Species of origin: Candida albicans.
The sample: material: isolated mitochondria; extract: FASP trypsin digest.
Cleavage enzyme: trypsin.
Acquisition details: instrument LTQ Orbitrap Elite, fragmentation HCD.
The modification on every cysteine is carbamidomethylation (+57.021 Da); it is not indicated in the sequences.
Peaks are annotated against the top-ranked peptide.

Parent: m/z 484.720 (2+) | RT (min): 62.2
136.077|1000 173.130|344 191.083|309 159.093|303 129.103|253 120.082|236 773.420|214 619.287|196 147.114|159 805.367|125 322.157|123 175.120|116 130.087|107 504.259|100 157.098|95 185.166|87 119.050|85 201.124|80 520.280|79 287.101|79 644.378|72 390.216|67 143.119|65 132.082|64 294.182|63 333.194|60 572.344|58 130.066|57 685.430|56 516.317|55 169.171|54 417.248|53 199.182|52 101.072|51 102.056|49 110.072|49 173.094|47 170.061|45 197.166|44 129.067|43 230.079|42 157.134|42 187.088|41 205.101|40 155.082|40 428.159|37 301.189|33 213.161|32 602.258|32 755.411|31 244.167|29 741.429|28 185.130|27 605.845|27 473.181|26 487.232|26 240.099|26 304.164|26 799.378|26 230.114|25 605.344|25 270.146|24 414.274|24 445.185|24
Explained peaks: y1 +K 147.114; y2 +W 333.194; y3 +G 390.216; y4 +N 504.259; y5 +D 619.287; y6 +W 805.367; y1-18 129.103; y1-17 130.087; y4-17 487.232; y5-17 602.258; a2 322.157; internal-DNG 287.101; internal-WDNG 473.181; immonium Y 136.077; immonium W 159.093
Best candidate: YWDNGWK 99%
Mods: none
Formula: C47H57N11O12
Explained intensity: 45%
Protein match: NADH dehydrogenase [ubiquinone] 1 alpha subcomplex subunit 1 (CAALFM_C205760CA, Q59T30)
Location: 30-36
Taxon: Candida albicans
Measured neutral mass: 967.425 Da